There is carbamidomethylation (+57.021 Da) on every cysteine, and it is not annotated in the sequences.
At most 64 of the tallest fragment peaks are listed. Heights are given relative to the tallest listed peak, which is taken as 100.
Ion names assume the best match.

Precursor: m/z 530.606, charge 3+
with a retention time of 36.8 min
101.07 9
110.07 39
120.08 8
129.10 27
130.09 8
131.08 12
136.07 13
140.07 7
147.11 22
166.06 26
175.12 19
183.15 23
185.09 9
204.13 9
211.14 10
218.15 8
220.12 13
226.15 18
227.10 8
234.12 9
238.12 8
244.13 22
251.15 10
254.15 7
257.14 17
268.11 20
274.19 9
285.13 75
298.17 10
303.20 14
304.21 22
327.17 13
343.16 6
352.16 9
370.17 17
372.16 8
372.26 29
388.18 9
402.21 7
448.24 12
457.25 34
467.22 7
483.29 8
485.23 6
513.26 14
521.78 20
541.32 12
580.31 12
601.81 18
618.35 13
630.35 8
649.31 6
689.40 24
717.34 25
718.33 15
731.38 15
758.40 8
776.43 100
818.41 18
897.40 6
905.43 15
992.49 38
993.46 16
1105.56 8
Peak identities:
147.11,y1 +K
372.26,y3 +PK
251.15,y4^2+ +E
630.35,y5 +E
731.38,y6 +T
818.41,y7 +S
905.43,y8 +S
992.49,y9 +S
1105.56,y10 +L
601.81,y11^2+ +P
388.18,b4
485.23,b5 +P
129.10,y1-18
130.09,y1-17
483.29,y4-18
370.17,b4-18
467.22,b5-18
580.31,b6-18
101.07,a1
298.17,int. SPL
Proposed peptides:
1) QTASPLSSSTEEPKK	secure, 99%
Monoisotopic mass: 1588.7944 Da
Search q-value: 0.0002
Residues whose order the peaks leave open: Q1-S4, P13-K14

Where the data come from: The proteins were cleaved with trypsin. For these spectra the fragmentation method was HCD.